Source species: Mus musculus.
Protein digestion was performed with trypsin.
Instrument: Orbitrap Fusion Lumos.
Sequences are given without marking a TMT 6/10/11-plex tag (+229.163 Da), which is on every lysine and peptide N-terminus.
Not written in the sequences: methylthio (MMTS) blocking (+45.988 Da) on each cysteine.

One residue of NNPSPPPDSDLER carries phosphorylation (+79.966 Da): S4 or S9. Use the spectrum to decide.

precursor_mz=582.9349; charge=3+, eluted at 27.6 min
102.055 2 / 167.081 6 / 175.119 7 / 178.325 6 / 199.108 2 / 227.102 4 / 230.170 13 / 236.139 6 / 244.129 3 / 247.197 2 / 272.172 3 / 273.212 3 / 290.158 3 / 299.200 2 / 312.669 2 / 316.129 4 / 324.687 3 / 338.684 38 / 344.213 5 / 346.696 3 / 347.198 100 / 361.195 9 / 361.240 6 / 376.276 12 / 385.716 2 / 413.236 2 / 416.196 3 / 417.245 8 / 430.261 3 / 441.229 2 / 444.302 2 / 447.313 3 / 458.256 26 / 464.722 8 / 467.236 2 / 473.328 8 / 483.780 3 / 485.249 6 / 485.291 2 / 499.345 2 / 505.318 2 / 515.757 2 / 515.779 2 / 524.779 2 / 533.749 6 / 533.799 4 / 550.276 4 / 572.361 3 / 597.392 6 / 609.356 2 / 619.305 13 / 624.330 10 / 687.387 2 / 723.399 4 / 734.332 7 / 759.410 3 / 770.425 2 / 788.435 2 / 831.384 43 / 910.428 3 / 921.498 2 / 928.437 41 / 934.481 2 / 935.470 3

Looking at y5 at 619.305, y7 at 831.384 and y8 at 928.437, the match is with S4, not with S9. Site: S4. Peptide: NNPS[Phospho]PPPDSDLER.

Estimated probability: 0.99
Matched peaks:
imm(E) 102.055
y1 175.119
cleaved tag 230.170
b1 344.213
y7^2 416.196
y3 417.245
a2 430.261
b2-NH3 441.229
b2 458.256
y8^2 464.722
parent-H3PO4^3 550.276
y5 619.305
b4-H3PO4 624.330
y6 734.332
y7 831.384
y8-H2O 910.428
y8 928.437